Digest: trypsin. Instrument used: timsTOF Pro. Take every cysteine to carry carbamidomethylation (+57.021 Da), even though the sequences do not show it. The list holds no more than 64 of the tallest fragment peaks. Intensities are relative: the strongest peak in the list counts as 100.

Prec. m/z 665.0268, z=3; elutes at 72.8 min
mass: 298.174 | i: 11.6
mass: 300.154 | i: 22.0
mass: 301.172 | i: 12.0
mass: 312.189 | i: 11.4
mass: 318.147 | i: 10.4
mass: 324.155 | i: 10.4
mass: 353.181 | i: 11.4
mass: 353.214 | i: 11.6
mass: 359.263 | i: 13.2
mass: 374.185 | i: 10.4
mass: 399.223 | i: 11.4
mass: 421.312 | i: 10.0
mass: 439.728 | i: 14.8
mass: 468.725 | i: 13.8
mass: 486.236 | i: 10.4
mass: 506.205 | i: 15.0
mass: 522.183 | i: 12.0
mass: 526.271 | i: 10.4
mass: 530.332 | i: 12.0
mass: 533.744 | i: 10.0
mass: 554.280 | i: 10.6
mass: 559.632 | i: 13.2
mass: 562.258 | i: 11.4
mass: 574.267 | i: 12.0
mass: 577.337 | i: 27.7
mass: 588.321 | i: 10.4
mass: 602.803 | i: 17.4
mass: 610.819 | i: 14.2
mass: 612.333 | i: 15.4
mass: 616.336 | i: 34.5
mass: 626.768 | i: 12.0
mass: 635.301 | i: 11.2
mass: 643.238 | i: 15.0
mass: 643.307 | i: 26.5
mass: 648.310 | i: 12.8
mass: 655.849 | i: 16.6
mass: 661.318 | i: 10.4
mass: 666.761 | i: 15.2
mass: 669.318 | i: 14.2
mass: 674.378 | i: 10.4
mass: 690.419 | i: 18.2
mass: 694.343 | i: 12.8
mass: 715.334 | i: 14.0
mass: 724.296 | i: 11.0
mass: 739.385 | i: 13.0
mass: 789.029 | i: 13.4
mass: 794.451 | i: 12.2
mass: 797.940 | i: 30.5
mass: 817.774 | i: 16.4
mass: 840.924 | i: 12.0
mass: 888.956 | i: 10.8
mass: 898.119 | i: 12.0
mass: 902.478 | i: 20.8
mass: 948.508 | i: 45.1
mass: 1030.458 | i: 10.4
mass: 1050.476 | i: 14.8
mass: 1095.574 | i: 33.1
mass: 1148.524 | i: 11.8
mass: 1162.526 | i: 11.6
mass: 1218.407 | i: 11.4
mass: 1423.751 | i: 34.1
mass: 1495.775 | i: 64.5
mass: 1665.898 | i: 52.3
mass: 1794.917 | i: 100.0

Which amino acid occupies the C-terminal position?
Lysine (K).

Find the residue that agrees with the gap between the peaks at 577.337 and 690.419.
The two peaks differ by 113.082; this matches leucine or isoleucine (L/I), residue mass 113.084.

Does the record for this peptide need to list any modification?
No, none to report.

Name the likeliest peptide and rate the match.
1. VVEAVANSKFEELSMVLK, probability 99%

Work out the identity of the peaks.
{"int VEA": 300.15, "int SMV": 318.15, "y3": 359.26, "b4": 399.22, "y5": 577.34, "y10++": 612.33, "y11++": 655.85, "y6": 690.42, "y13-H2O++": 739.39, "y14++": 797.94, "y16-H2O++": 888.96, "y8": 948.51, "y9": 1095.57, "y13": 1495.78, "y15": 1665.90, "y16": 1794.92}

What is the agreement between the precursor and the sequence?
The theoretical value, m/z 665.0273, yields a relative error of -0.8 ppm.

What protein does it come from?
Vitellogenin (LOC115192166, A0A674F724, Salmo trutta), residues 461 to 478.

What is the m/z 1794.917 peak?
m/z 1794.917 = y16; the last 16 residues (EAVANSKFEELSMVLK), charge 1+.